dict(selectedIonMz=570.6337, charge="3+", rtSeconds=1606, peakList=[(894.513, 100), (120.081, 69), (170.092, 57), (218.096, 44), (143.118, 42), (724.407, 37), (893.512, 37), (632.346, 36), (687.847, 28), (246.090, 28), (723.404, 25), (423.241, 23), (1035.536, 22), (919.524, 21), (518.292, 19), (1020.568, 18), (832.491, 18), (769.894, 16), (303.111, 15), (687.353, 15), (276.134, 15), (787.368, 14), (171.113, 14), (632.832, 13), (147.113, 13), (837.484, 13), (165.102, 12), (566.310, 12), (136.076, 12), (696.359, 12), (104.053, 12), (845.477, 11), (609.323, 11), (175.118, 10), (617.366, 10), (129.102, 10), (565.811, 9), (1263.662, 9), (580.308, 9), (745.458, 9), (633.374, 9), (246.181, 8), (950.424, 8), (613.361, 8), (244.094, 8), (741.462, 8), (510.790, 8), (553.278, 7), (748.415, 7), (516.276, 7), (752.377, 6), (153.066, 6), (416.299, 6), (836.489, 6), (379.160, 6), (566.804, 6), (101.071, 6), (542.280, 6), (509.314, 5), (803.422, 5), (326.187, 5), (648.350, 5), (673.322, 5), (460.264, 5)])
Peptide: GLFQDQTSSLSEIKR as its M+1 isotope, highly likely, 90%
Molecular formula: C73H121N21O26 | Theoretical neutral mass: 1707.8792 Da | Observed mass: 1708.879 Da (M+1 peak) | Order taken from the database: G1-L2, D5-Q6, L10-E12, I13-K14
Peak identities: y1+ at 175.118; y3+ at 416.299; y6+ at 745.458; y7+ at 832.491; y8+ at 919.524; y8++ at 460.264; y9+ at 1020.568; y9++ at 510.790; y11+ at 1263.662; y12++ at 696.359; y13++ at 769.894; b2+ at 171.113; y10-H2O++ at 565.811; y10-NH3++ at 566.310; y12-H2O++ at 687.353; y12-NH3++ at 687.847; a2+ at 143.118; imm. Q at 101.071; imm. F at 120.081
Another precursor seems to contribute: NMGLSQYVVK, charge 2, m/z 569.80; its peaks: y1+ at 147.113; b2+ at 246.090; y2+ at 246.181; b3+ at 303.111; y6+ at 723.404; y7+ at 836.489; y8+ at 893.512

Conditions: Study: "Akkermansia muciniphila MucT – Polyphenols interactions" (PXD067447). Taxonomy: Akkermansia muciniphila ATCC BAA-835. The study examines how the gut bacterium Akkermansia muciniphila MucT adapts at the proteome level to dietary proanthocyanidins, with attention to iron acquisition and xenosiderophore uptake. Cultures were grown in basal medium with cranberry PACs, grape skin PACs, urolithin A or a vehicle control, in triplicate, and harvested after 12 and 21 hours. Experimental condition: strain: MucT (ATCC BAA-835); material: cells; medium: basal medium; treatment: vehicle control; time: 12 h. The protease here was trypsin. Acquisition: HCD on Orbitrap Exploris 480.